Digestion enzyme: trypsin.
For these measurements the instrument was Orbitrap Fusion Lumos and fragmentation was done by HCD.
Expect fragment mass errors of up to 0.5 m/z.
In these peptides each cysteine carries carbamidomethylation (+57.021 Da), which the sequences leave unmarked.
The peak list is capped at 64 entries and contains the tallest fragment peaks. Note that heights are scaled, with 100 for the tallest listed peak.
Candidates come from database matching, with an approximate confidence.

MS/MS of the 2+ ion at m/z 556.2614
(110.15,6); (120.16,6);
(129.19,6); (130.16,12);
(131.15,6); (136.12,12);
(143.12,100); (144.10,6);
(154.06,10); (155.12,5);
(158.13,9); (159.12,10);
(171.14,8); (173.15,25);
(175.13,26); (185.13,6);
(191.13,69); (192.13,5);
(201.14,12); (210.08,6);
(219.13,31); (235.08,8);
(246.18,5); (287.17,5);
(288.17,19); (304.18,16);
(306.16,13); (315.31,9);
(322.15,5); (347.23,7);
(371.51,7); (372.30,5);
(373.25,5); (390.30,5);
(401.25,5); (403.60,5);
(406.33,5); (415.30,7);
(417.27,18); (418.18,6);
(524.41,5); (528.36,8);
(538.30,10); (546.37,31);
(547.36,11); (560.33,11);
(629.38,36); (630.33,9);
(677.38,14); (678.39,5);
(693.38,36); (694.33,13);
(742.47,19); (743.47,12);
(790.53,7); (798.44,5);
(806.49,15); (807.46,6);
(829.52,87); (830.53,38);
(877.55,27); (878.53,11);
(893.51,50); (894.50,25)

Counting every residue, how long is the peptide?
Peptide length = 9 residues.

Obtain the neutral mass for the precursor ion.
1110.508 Da [(m/z − 1.00728) × 2].

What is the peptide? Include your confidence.
SMSLM(+15.99)EIER
Chance of being right: 99%

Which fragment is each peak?
175.13 y1
304.18 y2
417.27 y3
546.37 y4
693.38 y5
347.23 y5^2+
806.49 y6
893.51 y7
219.13 b2
306.16 b3
158.13 y1-17
287.17 y2-17
528.36 y4-18
201.14 b2-18
288.17 b3-18
401.25 b4-18
677.38 b6-18
790.53 b7-18
191.13 a2
538.30 a5
418.18 y3 isotope
678.39 b6-18 isotope
694.33 y5 isotope
807.46 y6 isotope
894.50 y7 isotope